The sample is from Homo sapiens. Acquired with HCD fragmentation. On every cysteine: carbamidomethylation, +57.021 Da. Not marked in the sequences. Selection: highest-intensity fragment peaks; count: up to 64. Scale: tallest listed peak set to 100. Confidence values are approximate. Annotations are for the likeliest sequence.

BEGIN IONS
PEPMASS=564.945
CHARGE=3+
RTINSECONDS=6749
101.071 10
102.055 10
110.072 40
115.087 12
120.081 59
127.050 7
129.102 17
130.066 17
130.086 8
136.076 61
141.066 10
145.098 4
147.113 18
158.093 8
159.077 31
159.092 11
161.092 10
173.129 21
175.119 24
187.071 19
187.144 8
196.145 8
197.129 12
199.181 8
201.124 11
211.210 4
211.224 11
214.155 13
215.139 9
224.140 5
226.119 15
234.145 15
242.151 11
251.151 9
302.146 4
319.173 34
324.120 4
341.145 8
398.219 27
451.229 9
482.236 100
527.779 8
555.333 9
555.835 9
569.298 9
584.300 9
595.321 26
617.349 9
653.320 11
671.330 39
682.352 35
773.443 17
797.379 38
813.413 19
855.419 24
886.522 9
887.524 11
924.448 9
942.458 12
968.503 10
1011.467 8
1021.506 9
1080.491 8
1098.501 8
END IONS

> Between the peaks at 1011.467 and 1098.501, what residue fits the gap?
Gap: 87.034 | Match: serine (S) | Residue mass: 87.032

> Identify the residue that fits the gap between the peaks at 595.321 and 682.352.
Observed 87.031, residue mass 87.032, matched to serine (S).

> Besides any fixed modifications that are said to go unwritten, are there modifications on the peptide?
Modifications to report: none.

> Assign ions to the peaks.
mz,ion
175.119,y1 +R
319.173,y3 +GS
482.236,y4 +Y
595.321,y5 +L
682.352,y6 +S
797.379,y7 +D
398.219,b3 +FLH
584.300,b4 +W
671.330,b5 +S
1011.467,b8 +PQD
1098.501,b9 +S
158.093,y1-NH3
302.146,y3-NH3
653.320,b5-H2O
1080.491,b9-H2O
173.129,internal SL-CO
201.124,internal SL
226.119,internal PQ
251.151,internal LH
341.145,internal PQD
101.071,imm. Q
110.072,imm. H
120.081,imm. F
136.076,imm. Y
159.092,imm. W

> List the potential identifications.
FLHWSPQDSLYGSR
P(correct): 0.99